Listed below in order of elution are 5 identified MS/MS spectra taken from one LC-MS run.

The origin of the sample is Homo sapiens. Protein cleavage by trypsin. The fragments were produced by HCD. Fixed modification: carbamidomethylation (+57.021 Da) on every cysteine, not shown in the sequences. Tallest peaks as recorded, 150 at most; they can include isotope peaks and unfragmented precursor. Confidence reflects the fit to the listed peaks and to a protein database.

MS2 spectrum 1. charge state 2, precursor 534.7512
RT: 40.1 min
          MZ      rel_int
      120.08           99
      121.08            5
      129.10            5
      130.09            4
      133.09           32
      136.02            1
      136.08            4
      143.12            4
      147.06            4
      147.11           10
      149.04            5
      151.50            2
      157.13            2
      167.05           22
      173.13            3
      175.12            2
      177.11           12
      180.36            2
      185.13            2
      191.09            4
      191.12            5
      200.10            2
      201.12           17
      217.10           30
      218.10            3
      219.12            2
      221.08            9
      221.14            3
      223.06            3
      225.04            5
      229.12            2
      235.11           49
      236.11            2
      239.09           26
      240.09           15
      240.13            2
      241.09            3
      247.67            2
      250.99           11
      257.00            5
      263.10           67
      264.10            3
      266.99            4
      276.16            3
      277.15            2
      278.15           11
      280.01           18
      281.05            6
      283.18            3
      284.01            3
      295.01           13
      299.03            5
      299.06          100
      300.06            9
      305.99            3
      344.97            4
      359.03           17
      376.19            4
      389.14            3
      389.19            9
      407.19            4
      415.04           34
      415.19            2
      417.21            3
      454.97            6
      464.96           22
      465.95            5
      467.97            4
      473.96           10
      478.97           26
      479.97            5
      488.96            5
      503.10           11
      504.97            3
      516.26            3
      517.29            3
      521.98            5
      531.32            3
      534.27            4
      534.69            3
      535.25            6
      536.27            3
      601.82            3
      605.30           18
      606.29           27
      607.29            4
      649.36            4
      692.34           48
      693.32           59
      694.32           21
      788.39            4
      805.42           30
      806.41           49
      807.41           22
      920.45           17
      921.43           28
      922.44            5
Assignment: FDLSAQQ(deam)MK, 0.95
Molecular formula: C46H73N11O16S; Calculated mass: 1067.4957 Da; Bond coverage: 7 of 8; Precursor neutral mass: 1067.488 Da
Assigned peaks:
120.08,F immonium
121.08,F immonium 13C
129.10,y1-H2O
130.09,y1-NH3
147.11,y1
235.11,a2
236.11,a2 13C
263.10,b2
264.10,b2 13C
278.15,y2
376.19,b3
389.19,y3-H2O
407.19,y3
606.29,y5
607.29,y5 13C
693.32,y6
694.32,y6 13C
788.39,y7-H2O
806.41,y7
807.41,y7 13C
921.43,y8
922.44,y8 13C

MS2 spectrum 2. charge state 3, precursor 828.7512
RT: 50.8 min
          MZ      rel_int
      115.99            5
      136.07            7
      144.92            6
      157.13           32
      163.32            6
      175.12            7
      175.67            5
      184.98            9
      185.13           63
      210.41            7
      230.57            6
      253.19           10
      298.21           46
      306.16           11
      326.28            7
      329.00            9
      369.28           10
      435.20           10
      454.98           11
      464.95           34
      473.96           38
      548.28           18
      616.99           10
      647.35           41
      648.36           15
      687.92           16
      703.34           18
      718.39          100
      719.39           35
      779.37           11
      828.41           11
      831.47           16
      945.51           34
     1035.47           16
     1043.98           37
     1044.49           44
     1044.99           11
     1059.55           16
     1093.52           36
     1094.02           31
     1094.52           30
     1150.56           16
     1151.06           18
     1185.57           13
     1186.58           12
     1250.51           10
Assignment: LALVNNNNHAEAYNNLAVLEMR selected as M+1, 0.90
Molecular formula: C106H171N33O34S; Calculated mass: 2482.2387 Da; Bond coverage: 13 of 21; Precursor neutral mass: 2483.232 Da (M+1 peak)
Assigned peaks:
136.07,Y immonium
157.13,a2
175.12,y1
185.13,b2
298.21,b3
306.16,y2
435.20,y3
548.28,y4
647.35,y5
648.36,y5 13C
703.34,y12-NH3++
718.39,y6
719.39,y6 13C
828.41,parent+++
831.47,y7
945.51,y8
1035.47,y18-NH3++
1043.98,y18++
1044.49,y18++ 13C
1044.99,y18++ 13C2
1059.55,y9
1093.52,y19++
1094.02,y19++ 13C
1094.52,y19++ 13C2
1185.57,y21++

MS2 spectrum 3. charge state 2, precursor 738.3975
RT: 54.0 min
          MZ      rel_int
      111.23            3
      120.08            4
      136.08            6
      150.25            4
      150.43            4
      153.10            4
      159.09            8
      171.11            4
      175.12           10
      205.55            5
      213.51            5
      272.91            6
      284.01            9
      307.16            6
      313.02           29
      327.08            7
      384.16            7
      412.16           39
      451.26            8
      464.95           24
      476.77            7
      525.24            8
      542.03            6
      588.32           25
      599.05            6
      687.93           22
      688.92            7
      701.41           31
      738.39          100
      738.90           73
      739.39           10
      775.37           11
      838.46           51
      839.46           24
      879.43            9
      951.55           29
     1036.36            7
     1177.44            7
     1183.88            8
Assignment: (pyro)-QNWLIHLHYIR, 0.99
Molecular formula: C71H102N20O15; Calculated mass: 1474.7834 Da; Bond coverage: 7 of 10; Precursor neutral mass: 1474.780 Da
Assigned peaks:
136.08,Y immonium
159.09,W immonium
175.12,y1
384.16,a3
412.16,b3
451.26,y3
525.24,b4
588.32,y4
701.41,y5
738.39,parent++
738.90,parent++ 13C
775.37,b6
838.46,y6
951.55,y7

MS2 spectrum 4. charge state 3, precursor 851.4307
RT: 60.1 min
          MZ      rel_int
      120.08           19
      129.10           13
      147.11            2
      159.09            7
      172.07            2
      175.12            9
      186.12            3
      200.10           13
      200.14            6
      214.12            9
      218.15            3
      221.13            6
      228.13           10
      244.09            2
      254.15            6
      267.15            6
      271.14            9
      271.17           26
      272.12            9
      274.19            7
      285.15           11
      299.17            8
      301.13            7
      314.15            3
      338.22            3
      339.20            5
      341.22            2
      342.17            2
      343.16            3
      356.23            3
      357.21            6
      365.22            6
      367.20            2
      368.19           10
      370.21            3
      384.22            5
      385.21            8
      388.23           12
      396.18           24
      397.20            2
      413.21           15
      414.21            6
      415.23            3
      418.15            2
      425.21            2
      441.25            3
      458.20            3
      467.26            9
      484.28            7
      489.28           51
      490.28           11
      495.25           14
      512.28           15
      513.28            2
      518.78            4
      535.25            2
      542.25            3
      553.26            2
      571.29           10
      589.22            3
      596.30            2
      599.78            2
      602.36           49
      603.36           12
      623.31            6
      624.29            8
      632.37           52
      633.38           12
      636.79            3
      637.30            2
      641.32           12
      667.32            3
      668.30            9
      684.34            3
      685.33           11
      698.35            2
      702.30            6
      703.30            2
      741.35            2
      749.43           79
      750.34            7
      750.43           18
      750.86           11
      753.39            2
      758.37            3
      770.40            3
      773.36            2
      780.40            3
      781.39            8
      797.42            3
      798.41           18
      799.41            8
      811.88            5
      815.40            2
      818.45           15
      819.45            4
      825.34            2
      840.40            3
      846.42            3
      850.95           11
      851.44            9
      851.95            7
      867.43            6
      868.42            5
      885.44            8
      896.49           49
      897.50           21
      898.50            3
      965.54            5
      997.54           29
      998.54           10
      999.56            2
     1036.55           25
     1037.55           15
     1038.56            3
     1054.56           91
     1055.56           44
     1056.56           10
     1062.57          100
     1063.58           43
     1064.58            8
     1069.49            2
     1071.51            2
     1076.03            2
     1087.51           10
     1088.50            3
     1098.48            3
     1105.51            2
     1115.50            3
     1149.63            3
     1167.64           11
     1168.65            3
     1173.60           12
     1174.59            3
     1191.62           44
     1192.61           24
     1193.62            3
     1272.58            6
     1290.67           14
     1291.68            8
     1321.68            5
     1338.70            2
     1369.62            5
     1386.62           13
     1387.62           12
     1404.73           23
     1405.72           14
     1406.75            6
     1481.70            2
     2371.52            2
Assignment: INGVWNLSSDQGNLGTFFITNVR, 0.99
Molecular formula: C114H174N32O35; Calculated mass: 2551.2819 Da; Bond coverage: 16 of 22; Precursor neutral mass: 2551.270 Da
Assigned peaks:
120.08,F immonium
159.09,W immonium
172.07,int(NG)
175.12,y1
186.12,int(NV-CO)
200.14,a2
214.12,int(NV)
228.13,b2
244.09,int(DQ)
267.15,b3-H2O
271.14,int(NGV)
274.19,y2
285.15,b3
301.13,int(WN)
342.17,int(GNLG)
356.23,a4
367.20,b4-NH3
384.22,b4
388.23,y3
413.21,int(QGNL)
414.21,int(WNL)
489.28,y4
490.28,y4 13C
513.28,int(VWNL)
518.78,y9-H2O++
602.36,y5
667.32,b6-NH3
684.34,b6
749.43,y6
750.43,y6 13C
780.40,b7-NH3
797.42,b7
867.43,b8-NH3
896.49,y7
897.50,y7 13C
898.50,y7 13C2
997.54,y8
998.54,y8 13C
1036.55,y9-H2O
1037.55,y9-H2O 13C
1038.56,y9-H2O 13C2
1054.56,y9
1055.56,y9 13C
1056.56,y9 13C2
1069.49,b10-NH3
1076.03,y19-H2O++
1149.63,y10-H2O
1167.64,y10
1168.65,y10 13C
1321.68,y12-NH3
1338.70,y12
1481.70,b14-NH3

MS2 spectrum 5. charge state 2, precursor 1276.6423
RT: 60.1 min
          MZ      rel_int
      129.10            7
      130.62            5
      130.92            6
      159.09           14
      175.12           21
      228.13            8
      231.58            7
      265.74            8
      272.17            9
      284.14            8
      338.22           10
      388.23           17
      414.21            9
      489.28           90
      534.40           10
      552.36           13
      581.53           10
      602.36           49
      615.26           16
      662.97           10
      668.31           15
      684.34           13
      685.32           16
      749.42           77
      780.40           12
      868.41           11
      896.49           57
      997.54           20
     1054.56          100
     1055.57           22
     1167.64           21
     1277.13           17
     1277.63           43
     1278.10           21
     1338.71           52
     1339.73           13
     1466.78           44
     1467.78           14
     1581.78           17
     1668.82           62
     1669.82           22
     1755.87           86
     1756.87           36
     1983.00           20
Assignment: INGVWNLSSDQGNLGTFFITNVR, 0.99
Molecular formula: C114H174N32O35; Calculated mass: 2551.2819 Da; Bond coverage: 17 of 22; Precursor neutral mass: 2551.270 Da
Assigned peaks:
159.09,W immonium
175.12,y1
228.13,b2
388.23,y3
414.21,int(WNL)
489.28,y4
602.36,y5
684.34,b6
749.42,y6
780.40,b7-NH3
896.49,y7
997.54,y8
1054.56,y9
1055.57,y9 13C
1167.64,y10
1338.71,y12
1339.73,y12 13C
1466.78,y13
1467.78,y13 13C
1581.78,y14
1668.82,y15
1669.82,y15 13C
1755.87,y16
1756.87,y16 13C
1983.00,y18